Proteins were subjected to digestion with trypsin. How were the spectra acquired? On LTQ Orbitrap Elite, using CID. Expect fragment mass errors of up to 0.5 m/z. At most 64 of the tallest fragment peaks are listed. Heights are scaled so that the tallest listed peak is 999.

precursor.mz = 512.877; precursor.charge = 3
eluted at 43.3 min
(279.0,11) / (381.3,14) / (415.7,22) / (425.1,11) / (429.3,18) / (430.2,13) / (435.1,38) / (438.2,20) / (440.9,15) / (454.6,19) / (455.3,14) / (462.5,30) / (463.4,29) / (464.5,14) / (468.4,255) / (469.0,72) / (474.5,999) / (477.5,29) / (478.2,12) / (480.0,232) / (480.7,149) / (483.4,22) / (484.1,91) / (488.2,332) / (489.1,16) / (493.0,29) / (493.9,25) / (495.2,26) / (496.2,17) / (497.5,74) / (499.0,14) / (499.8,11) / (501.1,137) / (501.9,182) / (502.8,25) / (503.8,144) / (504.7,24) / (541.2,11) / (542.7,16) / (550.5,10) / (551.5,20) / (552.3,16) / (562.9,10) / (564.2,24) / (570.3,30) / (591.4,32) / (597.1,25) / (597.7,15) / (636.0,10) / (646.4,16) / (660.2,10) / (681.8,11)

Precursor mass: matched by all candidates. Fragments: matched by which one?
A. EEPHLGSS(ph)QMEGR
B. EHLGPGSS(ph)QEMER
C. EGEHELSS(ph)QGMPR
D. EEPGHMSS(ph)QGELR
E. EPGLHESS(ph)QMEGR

B = EHLGPGSS(ph)QEMER. Ion matches (b and y): 3 for A, 9 for B, 3 for C, 7 for D and 3 for E.

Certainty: very likely, 85%
Other candidates: EHLGPGS(ph)SQEMER - long shot, 10%
Peak assignments for the first candidate:
ion	m/z
y9-H3PO4 2+ or y8 2+	501.9
precursor-H3PO4 3+	480.7
y3	435.1
b6	591.4
y4	564.2
b9-H3PO4 2+	438.2